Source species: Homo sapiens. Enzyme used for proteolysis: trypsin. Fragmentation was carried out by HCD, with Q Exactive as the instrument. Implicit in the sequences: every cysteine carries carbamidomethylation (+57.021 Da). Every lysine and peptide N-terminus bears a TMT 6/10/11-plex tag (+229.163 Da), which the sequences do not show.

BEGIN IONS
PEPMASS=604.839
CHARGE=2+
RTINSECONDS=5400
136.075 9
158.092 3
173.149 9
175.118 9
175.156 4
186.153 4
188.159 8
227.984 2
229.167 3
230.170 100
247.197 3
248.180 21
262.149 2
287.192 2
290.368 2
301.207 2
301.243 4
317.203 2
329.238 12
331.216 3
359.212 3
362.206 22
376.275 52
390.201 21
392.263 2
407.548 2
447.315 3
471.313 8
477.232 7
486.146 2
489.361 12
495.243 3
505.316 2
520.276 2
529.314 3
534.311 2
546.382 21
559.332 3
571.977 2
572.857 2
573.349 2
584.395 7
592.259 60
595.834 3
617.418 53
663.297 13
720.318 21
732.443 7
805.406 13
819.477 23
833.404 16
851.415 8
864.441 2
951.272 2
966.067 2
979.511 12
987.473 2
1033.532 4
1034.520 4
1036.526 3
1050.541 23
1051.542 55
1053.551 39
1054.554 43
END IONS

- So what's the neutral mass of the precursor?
  Applying (m/z − 1.00728) × 2 yields 1207.663 Da.

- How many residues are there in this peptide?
  7 amino acid residues.

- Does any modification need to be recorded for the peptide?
  No modifications to list.

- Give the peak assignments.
  376.275: y1; 489.361: y2; 546.382: y3; 617.418: y4; 732.443: y5; 819.477: y6; 390.201: b1; 477.232: b2; 592.259: b3; 663.297: b4; 720.318: b5; 833.404: b6; 362.206: a1; 805.406: a6; 595.834: parent-H2O 2+; 230.170: cleaved tag

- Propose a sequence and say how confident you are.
  CSDAGLK
Assignment confidence: very strong

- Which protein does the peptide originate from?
  Very large A-kinase anchor protein (CRYBG3, Q68DQ2), residues 898 to 904.

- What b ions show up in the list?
  b1, b2, b3, b4, b5 and b6.

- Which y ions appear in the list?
  y1, y2, y3, y4, y5 and y6.

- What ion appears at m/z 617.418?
  Peak at m/z 617.418, assigned y4: the last 4 residues (AGLK), charge 1+.